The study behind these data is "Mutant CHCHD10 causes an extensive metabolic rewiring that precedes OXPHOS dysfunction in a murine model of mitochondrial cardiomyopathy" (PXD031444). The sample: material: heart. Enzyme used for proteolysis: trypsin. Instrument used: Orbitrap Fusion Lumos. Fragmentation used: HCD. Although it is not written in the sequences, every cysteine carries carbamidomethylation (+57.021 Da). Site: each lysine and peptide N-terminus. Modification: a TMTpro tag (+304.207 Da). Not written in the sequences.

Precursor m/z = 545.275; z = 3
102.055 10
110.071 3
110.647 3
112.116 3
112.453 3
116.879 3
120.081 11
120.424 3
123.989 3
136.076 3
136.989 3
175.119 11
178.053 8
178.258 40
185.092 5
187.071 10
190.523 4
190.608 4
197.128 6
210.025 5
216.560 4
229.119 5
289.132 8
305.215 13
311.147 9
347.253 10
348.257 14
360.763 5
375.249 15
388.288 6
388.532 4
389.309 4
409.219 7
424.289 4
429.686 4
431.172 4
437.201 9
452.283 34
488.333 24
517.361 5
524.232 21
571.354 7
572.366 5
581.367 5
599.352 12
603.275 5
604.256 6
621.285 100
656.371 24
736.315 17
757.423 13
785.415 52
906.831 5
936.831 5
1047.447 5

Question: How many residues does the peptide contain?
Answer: Its length is 11 residues.

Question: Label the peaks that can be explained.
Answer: y1 +R at 175.119 | y3 +MM at 437.201 | y4 +S at 524.232 | y5 +P at 621.285 | y5++ at 311.147 | y6 +D at 736.315 | b1 +F at 452.283 | b2 +F at 599.352 | b3 +G at 656.371 | b4 +E at 785.415 | y2-NH3 at 289.132 | y5-H2O at 603.275 | y5-NH3 at 604.256 | a1 at 424.289 | a2 at 571.354 | a4 at 757.423 | internal PS at 185.092 | internal GE at 187.071 | internal ID at 229.119 | imm. E at 102.055 | imm. F at 120.081 | whole tag at 305.215

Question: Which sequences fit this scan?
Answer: FFGEIDPSMMR [0.99]

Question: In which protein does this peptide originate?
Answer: Voltage-dependent calcium channel subunit alpha-2/delta-1 (Cacna2d1, O08532), residues 874 to 884.

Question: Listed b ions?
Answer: b1, b2, b3 and b4.